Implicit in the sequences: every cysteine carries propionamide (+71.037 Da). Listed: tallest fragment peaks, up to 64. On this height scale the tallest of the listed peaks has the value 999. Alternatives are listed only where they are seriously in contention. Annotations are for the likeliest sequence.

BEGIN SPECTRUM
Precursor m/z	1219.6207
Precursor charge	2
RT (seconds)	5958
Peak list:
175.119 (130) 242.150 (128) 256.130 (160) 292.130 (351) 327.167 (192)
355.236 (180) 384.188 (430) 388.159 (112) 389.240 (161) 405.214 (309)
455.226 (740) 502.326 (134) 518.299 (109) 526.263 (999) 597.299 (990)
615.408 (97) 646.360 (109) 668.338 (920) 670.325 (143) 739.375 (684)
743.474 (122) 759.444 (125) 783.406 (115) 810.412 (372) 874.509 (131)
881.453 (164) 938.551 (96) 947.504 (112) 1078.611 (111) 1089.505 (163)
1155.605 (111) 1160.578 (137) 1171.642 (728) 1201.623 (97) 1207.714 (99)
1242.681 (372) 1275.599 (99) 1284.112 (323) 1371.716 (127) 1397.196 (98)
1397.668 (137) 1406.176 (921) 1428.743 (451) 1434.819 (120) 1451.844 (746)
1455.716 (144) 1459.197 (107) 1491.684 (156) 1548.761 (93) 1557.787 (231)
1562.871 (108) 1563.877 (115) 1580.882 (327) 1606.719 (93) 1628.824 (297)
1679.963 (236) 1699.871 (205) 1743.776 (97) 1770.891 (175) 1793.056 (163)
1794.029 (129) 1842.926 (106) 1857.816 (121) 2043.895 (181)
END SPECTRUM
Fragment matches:
- 389.240: y3
- 502.326: y4
- 615.408: y5
- 743.474: y7
- 874.509: y8
- 1171.642: y11
- 1242.681: y12
- 1371.716: y13
- 1428.743: y14
- 1557.787: y15
- 1628.824: y16
- 1699.871: y17
- 1770.891: y18
- 256.130: b3
- 327.167: b4
- 384.188: b5
- 455.226: b6
- 526.263: b7
- 597.299: b8
- 668.338: b9
- 739.375: b10
- 810.412: b11
- 881.453: b12
- 242.150: int. GAL
- 355.236: int. GALL
Candidate: [Acetyl]-AAAAGAAAAAAAEGEAPAEMGALLLEK, 99%
Molecular formula: C104H172N28O37S
Calculated monoisotopic mass: 2437.2159 Da
Matched intensity: 57%
Bonds covered: 19 of 26
Species: Homo sapiens
Measured neutral mass: 2437.227 Da

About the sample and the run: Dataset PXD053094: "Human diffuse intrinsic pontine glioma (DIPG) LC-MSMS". The sample derives from Homo sapiens. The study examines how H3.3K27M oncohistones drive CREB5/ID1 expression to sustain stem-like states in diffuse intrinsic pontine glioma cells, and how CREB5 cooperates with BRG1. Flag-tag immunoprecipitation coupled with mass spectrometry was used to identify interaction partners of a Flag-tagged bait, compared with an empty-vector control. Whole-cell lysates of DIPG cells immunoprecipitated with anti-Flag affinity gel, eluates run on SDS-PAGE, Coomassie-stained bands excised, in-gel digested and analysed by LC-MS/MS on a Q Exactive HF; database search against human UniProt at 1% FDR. Recorded for this sample: material: anti-Flag immunoprecipitate from whole-cell lysate; extract: Flag affinity pull-down, SDS-PAGE gel bands. The enzyme used for digestion was trypsin. Fragmentation was carried out by HCD, with Q Exactive HF as the instrument.